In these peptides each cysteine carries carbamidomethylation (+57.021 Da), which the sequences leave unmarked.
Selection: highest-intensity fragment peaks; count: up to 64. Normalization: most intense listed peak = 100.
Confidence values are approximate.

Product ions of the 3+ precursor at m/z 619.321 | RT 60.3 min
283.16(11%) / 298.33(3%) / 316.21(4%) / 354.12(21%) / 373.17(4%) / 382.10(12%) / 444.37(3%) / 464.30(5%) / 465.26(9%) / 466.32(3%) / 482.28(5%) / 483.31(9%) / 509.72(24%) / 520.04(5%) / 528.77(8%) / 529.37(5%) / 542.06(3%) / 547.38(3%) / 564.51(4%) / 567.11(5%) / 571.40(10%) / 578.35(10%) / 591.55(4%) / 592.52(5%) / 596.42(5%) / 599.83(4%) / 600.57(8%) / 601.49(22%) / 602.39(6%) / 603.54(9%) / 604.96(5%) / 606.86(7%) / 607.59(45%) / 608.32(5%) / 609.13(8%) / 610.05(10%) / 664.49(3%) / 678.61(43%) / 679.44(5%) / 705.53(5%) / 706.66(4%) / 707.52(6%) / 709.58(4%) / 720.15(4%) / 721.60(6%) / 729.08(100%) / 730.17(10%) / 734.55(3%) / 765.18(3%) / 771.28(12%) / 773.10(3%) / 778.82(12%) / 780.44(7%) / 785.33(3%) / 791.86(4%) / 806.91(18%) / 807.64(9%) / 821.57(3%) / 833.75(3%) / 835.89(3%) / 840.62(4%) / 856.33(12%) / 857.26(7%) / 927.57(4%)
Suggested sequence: EGNVTLWEFAGGIVHAR, probability 0.99
Modified residues: none
Formula: C84H126N24O24
Theoretical neutral mass: 1854.9377 Da
Intensity explained: 36%
Bond coverage: 7 of 16
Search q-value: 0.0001
Protein: Pentatricopeptide repeat-containing protein-mitochondrial domain-containing protein (Tb10.70.5780, Q38C40)
Location: 68-84
Neutral mass: 1854.941 Da
Fragment matches:
283.16(11%) "b3-H2O" / 298.33(3%) "n/a" / 316.21(4%) "n/a" / 354.12(21%) "n/a" / 373.17(4%) "n/a" / 382.10(12%) "n/a" / 444.37(3%) "n/a" / 464.30(5%) "n/a" / 465.26(9%) "b8^2 or y4-NH3" / 466.32(3%) "n/a" / 482.28(5%) "y4" / 483.31(9%) "b5-H2O" / 509.72(24%) "n/a" / 520.04(5%) "n/a" / 528.77(8%) "y10^2" / 529.37(5%) "n/a" / 542.06(3%) "n/a" / 547.38(3%) "n/a" / 564.51(4%) "n/a" / 567.11(5%) "n/a" / 571.40(10%) "n/a" / 578.35(10%) "y5-NH3" / 591.55(4%) "n/a" / 592.52(5%) "n/a" / 596.42(5%) "n/a" / 599.83(4%) "n/a" / 600.57(8%) "n/a" / 601.49(22%) "n/a" / 602.39(6%) "n/a" / 603.54(9%) "n/a" / 604.96(5%) "n/a" / 606.86(7%) "n/a" / 607.59(45%) "n/a" / 608.32(5%) "n/a" / 609.13(8%) "n/a" / 610.05(10%) "n/a" / 664.49(3%) "n/a" / 678.61(43%) "y12^2" / 679.44(5%) "n/a" / 705.53(5%) "n/a" / 706.66(4%) "n/a" / 707.52(6%) "n/a" / 709.58(4%) "n/a" / 720.15(4%) "n/a" / 721.60(6%) "n/a" / 729.08(100%) "y13^2" / 730.17(10%) "n/a" / 734.55(3%) "n/a" / 765.18(3%) "n/a" / 771.28(12%) "n/a" / 773.10(3%) "n/a" / 778.82(12%) "y14^2" / 780.44(7%) "y8" / 785.33(3%) "n/a" / 791.86(4%) "n/a" / 806.91(18%) "n/a" / 807.64(9%) "n/a" / 821.57(3%) "n/a" / 833.75(3%) "n/a" / 835.89(3%) "n/a" / 840.62(4%) "n/a" / 856.33(12%) "n/a" / 857.26(7%) "n/a" / 927.57(4%) "y9"

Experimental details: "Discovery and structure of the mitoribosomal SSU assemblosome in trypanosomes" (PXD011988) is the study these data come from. Material from Trypanosoma brucei brucei TREU927 was analysed. Sample details: strain: TREU927; material: affinity-purified mitoribosomal small subunit assembly intermediate. The peptides come from proteins digested with trypsin. Data were collected on LTQ Orbitrap Elite. MS2 resolution: low (0.5 m/z tolerance).